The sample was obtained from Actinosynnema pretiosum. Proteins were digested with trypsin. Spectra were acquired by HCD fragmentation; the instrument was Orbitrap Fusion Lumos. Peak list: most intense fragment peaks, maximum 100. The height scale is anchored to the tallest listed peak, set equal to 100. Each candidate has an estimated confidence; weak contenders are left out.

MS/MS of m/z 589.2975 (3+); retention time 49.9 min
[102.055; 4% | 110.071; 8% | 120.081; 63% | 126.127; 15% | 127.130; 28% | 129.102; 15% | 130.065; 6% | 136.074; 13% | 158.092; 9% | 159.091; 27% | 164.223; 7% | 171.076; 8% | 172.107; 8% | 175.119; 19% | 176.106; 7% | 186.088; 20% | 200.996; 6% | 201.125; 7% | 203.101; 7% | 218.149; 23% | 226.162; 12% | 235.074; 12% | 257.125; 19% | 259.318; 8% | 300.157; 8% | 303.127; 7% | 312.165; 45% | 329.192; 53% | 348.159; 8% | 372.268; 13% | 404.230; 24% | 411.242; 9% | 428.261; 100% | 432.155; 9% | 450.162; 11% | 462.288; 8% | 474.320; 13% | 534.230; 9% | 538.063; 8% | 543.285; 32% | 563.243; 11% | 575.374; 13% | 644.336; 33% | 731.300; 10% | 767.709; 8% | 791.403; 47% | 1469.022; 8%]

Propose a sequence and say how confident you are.
TNSM[Oxidation]LADLIFTDVPGR - 99%

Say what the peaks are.
F immonium at 120.081 | y1-NH3 at 158.092 | y1 at 175.119 | internal SM[Oxidation] at 235.074 | internal LAD at 300.157 | b3 at 303.127 | y3-NH3 at 312.165 | y3 at 329.192 | internal SM[Oxidation]L at 348.159 | y4 at 428.261 | b4-H2O at 432.155 | b4 at 450.162 | y5 at 543.285 | b5 at 563.243 | y6 at 644.336 | b7-H2O at 731.300 | y7 at 791.403